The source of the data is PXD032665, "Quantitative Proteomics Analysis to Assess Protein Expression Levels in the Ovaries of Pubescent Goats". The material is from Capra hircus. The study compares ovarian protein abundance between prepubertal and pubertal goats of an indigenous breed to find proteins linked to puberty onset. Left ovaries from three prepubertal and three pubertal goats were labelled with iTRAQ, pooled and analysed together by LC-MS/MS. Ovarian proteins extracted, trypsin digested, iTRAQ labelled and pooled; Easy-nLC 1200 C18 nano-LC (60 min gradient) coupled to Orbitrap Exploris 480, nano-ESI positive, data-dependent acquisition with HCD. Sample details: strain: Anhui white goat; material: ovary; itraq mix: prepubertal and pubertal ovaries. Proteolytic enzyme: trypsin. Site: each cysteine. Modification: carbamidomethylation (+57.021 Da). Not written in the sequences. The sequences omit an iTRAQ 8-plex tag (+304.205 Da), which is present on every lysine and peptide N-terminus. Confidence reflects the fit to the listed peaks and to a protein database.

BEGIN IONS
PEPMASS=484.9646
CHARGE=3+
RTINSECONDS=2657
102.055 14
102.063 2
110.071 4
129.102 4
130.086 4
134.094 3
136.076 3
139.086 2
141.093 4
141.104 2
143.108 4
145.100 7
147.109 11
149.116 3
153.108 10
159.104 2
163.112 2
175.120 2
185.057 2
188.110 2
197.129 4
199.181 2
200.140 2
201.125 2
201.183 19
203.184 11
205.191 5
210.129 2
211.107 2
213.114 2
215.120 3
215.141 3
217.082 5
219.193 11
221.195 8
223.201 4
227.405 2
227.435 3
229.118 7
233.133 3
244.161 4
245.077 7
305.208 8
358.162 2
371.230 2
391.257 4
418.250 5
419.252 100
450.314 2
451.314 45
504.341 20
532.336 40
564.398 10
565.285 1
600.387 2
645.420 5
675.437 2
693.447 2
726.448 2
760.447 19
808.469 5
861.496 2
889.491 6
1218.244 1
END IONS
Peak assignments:
* 451.314 = y1
* 564.398 = y2
* 693.447 = y3
* 808.469 = y4
* 419.252 = b1
* 532.336 = b2
* 645.420 = b3
* 760.447 = b4
* 889.491 = b5
* 675.437 = y3-H2O
* 391.257 = a1
* 504.341 = a2
* 861.496 = a5
* 217.082 = internal DE-CO
* 229.118 = internal LD
* 245.077 = internal DE
* 358.162 = internal LDE
* 102.055 = immonium E
* 305.208 = intact tag
Candidate peptides:
1. NILDEIK: 70%
2. NILDELK: 30%
I/L variants: identical fragment masses.